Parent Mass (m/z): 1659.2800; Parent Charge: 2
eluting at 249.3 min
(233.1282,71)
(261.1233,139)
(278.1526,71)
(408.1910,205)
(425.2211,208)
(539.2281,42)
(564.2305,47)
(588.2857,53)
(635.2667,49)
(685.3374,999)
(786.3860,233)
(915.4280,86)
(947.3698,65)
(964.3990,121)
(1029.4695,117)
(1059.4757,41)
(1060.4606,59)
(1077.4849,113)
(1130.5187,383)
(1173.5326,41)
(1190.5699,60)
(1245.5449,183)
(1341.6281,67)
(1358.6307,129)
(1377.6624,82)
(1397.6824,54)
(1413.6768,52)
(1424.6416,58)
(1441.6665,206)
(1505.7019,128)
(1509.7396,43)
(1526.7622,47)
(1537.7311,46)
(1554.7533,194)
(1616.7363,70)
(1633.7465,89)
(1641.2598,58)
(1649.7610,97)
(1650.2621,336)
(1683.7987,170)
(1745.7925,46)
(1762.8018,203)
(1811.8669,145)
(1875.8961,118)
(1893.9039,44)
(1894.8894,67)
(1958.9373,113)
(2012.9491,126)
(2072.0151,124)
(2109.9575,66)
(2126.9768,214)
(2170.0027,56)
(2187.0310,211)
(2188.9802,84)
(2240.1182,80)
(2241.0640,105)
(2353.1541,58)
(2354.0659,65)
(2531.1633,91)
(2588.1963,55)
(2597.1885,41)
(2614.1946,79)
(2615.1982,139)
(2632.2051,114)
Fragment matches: 261.12 (y2-17); 278.15 (y2); 408.19 (y3-17); 425.22 (y3); 539.23 (PYFM internal); 564.23 (b5); 588.29 (y4); 635.27 (b6); 685.34 (y5); 786.39 (y6); 915.43 (y7); 947.37 (b9-17); 964.40 (b9); 1029.47 (y8); 1059.48 (b10-18); 1060.46 (b10-17); 1077.48 (b10); 1130.52 (y9); 1173.53 (b11-17); 1190.57 (b11); 1245.54 (y10); 1358.63 (y11); 1413.68 (a13); 1424.64 (b13-17); 1441.67 (b13); 1505.70 (y12); 1526.76 (a14); 1537.73 (b14-17); 1554.75 (b14); 1616.74 (y13-17); 1633.75 (y13); 1649.76 (p-18^2); 1650.26 (p-17^2); 1683.80 (b15); 1762.80 (y14); 1811.87 (b16); 1875.90 (y15); 1958.94 (b17); 2012.95 (y16); 2072.02 (b18); 2109.96 (y17-17); 2126.98 (y17); 2170.00 (b19-17); 2187.03 (b19); 2353.15 (y19); 2531.16 (b22); 2614.19 (b23-18); 2615.20 (b23-17); 2632.21 (b23)
Best hit: ASFEEASNQLINHIEQFLDTNETPYFMK via the M+1 peak (probable, 90%)
Mods: none; Elemental formula: C148H218N36O49S; Theoretical neutral mass: 3315.5394 Da; Explained intensity: 88%; Bonds covered: 20 of 27; Taxon: Homo sapiens; Neutral mass: 3316.545 Da (M+1 peak)

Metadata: Taxon: Homo sapiens. Sample conditions: strain: OVISE; material: cultured cells; genotype: ARID1A mutant with tet-inducible wild-type ARID1A; treatment: doxycycline (ARID1A induction); dose: 1 µg/ml; time: 96 h; medium: RPMI 1640 with 10% fetal calf serum. Cleaved with trypsin. Frag. method: HCD.